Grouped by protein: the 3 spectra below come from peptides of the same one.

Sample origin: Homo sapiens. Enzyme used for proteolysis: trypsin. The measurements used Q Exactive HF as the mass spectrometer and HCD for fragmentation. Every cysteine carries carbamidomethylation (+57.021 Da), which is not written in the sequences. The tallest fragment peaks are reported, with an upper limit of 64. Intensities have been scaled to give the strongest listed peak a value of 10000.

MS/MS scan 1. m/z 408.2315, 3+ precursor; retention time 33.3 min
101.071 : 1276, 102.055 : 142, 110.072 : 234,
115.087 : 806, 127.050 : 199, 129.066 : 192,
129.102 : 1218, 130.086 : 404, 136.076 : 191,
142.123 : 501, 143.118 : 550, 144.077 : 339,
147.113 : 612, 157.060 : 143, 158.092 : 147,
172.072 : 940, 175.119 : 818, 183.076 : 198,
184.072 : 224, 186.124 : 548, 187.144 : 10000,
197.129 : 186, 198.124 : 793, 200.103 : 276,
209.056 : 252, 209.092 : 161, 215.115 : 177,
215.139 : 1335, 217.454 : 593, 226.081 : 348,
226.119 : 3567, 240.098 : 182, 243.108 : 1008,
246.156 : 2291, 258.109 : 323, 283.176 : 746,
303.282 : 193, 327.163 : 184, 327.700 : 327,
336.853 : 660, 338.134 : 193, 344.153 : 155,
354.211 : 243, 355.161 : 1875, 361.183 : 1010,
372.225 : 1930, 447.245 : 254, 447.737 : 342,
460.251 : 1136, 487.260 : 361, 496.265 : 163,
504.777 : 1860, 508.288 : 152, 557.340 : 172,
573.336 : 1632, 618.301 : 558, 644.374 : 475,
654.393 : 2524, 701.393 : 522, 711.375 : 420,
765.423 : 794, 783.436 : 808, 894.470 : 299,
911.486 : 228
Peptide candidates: {"TLPQEPGKPQK": "confident, 99%"}
Ions assigned: 147.113 is y1 +K, 372.225 is y3 +PQ, 557.340 is y5 +GK, 654.393 is y6 +P, 327.700 is y6++, 783.436 is y7 +E, 911.486 is y8 +Q, 504.777 is y9++ +P, 336.853 is y9+++, 215.139 is b2 +TL, 129.102 is y1-H2O, 130.086 is y1-NH3, 354.211 is y3-H2O, 765.423 is y7-H2O, 894.470 is y8-NH3, 447.245 is y8-H2O++, 447.737 is y8-NH3++, 496.265 is y9-NH3++, 197.129 is b2-H2O, 187.144 is a2, 186.124 is internal-GK, 198.124 is internal-PQ-CO, 226.119 is internal-PQ, 240.098 is internal-QE-H2O, 258.109 is internal-QE, 283.176 is internal-PGK, 355.161 is internal-PQE, 508.288 is internal-PGKPQ, 101.071 is imm(Q), 102.055 is imm(E)
Probably co-isolated: NGALVDAR, 2+, precursor 408.22. Ions: 172.072 is b2, 175.119 is y1, 243.108 is b3, 246.156 is y2, 361.183 is y3, 460.251 is y4, 573.336 is y5, 644.374 is y6, 701.393 is y7

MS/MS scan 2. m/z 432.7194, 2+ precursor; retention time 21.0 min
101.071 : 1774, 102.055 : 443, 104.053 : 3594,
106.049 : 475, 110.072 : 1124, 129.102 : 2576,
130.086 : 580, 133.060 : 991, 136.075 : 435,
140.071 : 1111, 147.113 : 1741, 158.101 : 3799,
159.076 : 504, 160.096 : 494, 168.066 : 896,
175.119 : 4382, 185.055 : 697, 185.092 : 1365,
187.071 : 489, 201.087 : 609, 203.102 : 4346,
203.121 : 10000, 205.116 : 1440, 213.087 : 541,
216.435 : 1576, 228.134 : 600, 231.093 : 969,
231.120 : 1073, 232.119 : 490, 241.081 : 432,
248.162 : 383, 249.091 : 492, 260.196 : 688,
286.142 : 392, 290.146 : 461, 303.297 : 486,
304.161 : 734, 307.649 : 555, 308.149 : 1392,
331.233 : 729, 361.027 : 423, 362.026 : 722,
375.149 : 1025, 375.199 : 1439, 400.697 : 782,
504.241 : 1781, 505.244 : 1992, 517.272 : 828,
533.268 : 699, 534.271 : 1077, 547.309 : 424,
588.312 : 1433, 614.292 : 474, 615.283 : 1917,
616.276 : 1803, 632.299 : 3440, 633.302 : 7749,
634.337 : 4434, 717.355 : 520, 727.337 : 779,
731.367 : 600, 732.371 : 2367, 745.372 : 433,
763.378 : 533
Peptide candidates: {"TESSEALK": "confident, 99%"}
Ions assigned: 147.113 is y1 +K, 260.196 is y2 +L, 331.233 is y3 +A, 547.309 is y5 +SE, 634.337 is y6 +S, 763.378 is y7 +E, 231.093 is b2 +TE, 129.102 is y1-H2O, 130.086 is y1-NH3, 745.372 is y7-H2O, 213.087 is b2-H2O, 203.102 is a2, 102.055 is imm(E)
Probably co-isolated: MVQEAER, 2+, precursor 431.71. Ions: 175.119 is y1, 304.161 is y2, 375.199 is y3, 504.241 is y4, 632.299 is y5, 731.367 is y6

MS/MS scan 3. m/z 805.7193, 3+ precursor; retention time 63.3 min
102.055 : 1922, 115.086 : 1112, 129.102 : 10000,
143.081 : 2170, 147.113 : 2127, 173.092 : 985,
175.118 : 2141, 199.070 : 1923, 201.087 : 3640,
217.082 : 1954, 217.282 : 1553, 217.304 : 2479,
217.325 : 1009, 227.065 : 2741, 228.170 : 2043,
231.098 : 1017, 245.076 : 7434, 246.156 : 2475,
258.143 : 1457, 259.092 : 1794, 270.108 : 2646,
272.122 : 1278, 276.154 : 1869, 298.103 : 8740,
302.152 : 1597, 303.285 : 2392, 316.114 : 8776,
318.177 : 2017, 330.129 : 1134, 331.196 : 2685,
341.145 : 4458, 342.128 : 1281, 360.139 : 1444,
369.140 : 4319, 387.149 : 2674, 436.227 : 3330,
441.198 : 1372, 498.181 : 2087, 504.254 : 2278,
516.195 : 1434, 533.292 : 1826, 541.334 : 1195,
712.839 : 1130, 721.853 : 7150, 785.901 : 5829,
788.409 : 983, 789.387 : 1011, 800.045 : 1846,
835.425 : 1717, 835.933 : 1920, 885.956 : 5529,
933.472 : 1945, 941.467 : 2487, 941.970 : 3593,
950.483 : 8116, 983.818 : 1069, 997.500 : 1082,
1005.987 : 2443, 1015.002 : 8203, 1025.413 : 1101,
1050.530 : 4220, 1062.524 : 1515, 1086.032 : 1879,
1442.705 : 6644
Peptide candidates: {"EDAAEETVKPGPEEGTLEKEEK": "confident, 99%"}
Ions assigned: 147.113 is y1 +K, 276.154 is y2 +E, 533.292 is y4 +KE, 1062.524 is y9, 1442.705 is y13, 721.853 is y13++, 785.901 is y14++ +K, 835.425 is y15++ +V, 885.956 is y16++ +T, 950.483 is y17++ +E, 1015.002 is y18++ +E, 1050.530 is y19++ +A, 1086.032 is y20++ +A, 245.076 is b2 +ED, 316.114 is b3 +A, 387.149 is b4 +A, 516.195 is b5 +E, 1005.987 is b19++, 129.102 is y1-H2O, 258.143 is y2-H2O, 712.839 is y13-H2O++, 941.467 is y17-H2O++, 941.970 is y17-NH3++, 227.065 is b2-H2O, 298.103 is b3-H2O, 369.140 is b4-H2O, 498.181 is b5-H2O, 102.055 is a1, 217.082 is a2, 800.045 is precursor-NH3+++, 115.086 is internal-AA-CO, 143.081 is internal-AA, 173.092 is internal-AE-CO, 201.087 is internal-AE, 228.170 is internal-VK, 231.098 is internal-ET, 259.092 is internal-EE, 272.122 is internal-AAE, 330.129 is internal-AEE, 342.128 is internal-EET-H2O, 360.139 is internal-EET, 835.933 is y15++ isotope

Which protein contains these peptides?
Microtubule-associated protein 1A (MAP1A, P78559).